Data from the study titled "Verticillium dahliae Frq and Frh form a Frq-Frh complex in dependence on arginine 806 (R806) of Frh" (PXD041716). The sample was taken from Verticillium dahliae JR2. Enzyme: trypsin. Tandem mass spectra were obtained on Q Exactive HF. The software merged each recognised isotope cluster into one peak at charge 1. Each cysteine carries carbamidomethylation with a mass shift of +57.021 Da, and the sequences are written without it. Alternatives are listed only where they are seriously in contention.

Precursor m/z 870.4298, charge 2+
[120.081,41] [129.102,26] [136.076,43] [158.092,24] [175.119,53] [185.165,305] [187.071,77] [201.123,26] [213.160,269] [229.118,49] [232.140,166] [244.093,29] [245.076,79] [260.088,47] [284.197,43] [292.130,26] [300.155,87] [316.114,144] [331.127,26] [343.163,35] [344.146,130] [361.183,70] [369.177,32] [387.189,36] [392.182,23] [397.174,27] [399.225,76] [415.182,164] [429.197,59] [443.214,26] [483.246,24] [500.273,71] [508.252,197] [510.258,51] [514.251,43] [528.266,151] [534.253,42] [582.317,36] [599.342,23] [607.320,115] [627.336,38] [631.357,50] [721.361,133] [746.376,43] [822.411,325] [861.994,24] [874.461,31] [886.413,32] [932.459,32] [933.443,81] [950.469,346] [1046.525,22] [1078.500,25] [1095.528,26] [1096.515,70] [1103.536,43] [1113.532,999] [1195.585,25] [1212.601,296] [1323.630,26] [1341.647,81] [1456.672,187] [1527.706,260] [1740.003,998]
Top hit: VLADEVYQTNVFEGR
Certainty: 99%
Calculated monoisotopic mass: 1738.8526 Da
Bond coverage: 13 of 14
Precursor neutral mass: 1738.845 Da
Peptide ends: one end was not made by the enzyme
Order not fixed by the main ion series: V1-L2
Explained peaks:
[120.081,41] [F immonium] [129.102,26] [?] [136.076,43] [Y immonium] [158.092,24] [y1-NH3] [175.119,53] [y1] [185.165,305] [a2] [187.071,77] [int. AD] [201.123,26] [int. EV-CO] [213.160,269] [b2] [229.118,49] [int. EV] [232.140,166] [y2] [244.093,29] [?] [245.076,79] [int. DE] [260.088,47] [?] [284.197,43] [b3] [292.130,26] [int. YQ] [300.155,87] [int. LAD] [316.114,144] [int. ADE] [331.127,26] [?] [343.163,35] [?] [344.146,130] [int. DEV] [361.183,70] [y3] [369.177,32] [?] [387.189,36] [?] [392.182,23] [int. EVY] [397.174,27] [?] [399.225,76] [b4] [415.182,164] [int. ADEV] [429.197,59] [int. LADE] [443.214,26] [?] [483.246,24] [?] [500.273,71] [a5] [508.252,197] [y4] [510.258,51] [b5-H2O] [514.251,43] [?] [528.266,151] [b5] [534.253,42] [?] [582.317,36] [?] [599.342,23] [a6] [607.320,115] [y5] [627.336,38] [b6] [631.357,50] [?] [721.361,133] [y6] [746.376,43] [?] [822.411,325] [y7] [861.994,24] [?] [874.461,31] [?] [886.413,32] [?] [932.459,32] [y8-H2O] [933.443,81] [y8-NH3] [950.469,346] [y8] [1046.525,22] [?] [1078.500,25] [?] [1095.528,26] [y9-H2O] [1096.515,70] [y9-NH3] [1103.536,43] [?] [1113.532,999] [y9] [1195.585,25] [y10-NH3] [1212.601,296] [y10] [1323.630,26] [y11-H2O] [1341.647,81] [y11] [1456.672,187] [y12] [1527.706,260] [y13] [1740.003,998] [?]